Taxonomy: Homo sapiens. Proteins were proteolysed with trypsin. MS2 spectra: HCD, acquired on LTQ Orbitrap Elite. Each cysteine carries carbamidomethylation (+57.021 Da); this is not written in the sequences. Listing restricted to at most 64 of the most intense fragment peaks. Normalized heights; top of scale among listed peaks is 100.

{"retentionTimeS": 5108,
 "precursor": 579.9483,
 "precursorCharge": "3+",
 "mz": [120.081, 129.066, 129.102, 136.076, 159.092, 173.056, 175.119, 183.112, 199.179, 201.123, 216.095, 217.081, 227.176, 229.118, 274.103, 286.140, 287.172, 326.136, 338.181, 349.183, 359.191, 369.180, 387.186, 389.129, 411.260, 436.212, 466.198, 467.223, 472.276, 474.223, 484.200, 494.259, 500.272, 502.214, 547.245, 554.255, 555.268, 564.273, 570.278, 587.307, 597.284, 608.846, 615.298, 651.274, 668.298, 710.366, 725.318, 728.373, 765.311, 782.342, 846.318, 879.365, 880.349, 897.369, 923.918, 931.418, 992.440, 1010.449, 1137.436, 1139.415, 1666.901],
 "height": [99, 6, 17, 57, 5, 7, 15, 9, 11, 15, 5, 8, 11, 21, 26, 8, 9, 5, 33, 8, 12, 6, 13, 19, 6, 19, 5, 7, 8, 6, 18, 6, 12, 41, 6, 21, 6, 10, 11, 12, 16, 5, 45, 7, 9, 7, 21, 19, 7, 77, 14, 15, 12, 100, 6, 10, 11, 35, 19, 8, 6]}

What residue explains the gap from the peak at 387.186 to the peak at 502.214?
That is a gap of 115.028, so it matches aspartate (D) (residue mass 115.027).

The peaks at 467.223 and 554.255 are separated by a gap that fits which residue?
A gap of 87.032 fits serine (S), residue mass 87.032.

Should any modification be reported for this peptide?
No reportable modification.

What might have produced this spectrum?
LDTGDIIIDGGNSEYR
Posterior probability: 98%

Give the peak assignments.
mz,ion
136.076,imm Y
173.056,GD internal
175.119,y(1)
199.179,II-CO internal
201.123,a(2)
217.081,DT internal
227.176,II internal
229.118,b(2)
274.103,DTG internal
286.140,GDI internal
326.136,y(5)-NH3^2
338.181,y(2)
359.191,a(4)
369.180,b(4)-H2O
387.186,b(4)
389.129,DTGD internal
467.223,y(3)
484.200,b(5)-H2O
502.214,b(5)
554.255,y(4)
587.307,a(6)
597.284,b(6)-H2O
615.298,b(6)
651.274,y(5)-NH3
668.298,y(5)
710.366,b(7)-H2O
725.318,y(6)
728.373,b(7)
765.311,y(7)-NH3
782.342,y(7)
879.365,y(8)-H2O
880.349,y(8)-NH3
897.369,y(8)
992.440,y(9)-H2O
1010.449,y(9)

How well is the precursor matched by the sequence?
Compared with the calculated m/z (579.9478), the error amounts to +0.8 ppm.

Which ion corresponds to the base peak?
m/z 897.369: y(8), the last 8 residues (DGGNSEYR), charge 1+.

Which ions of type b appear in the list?
b2, b4, b5, b6 and b7.

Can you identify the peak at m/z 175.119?
That's y(1) at m/z 175.119, in other words the last residue (R), charge 1+.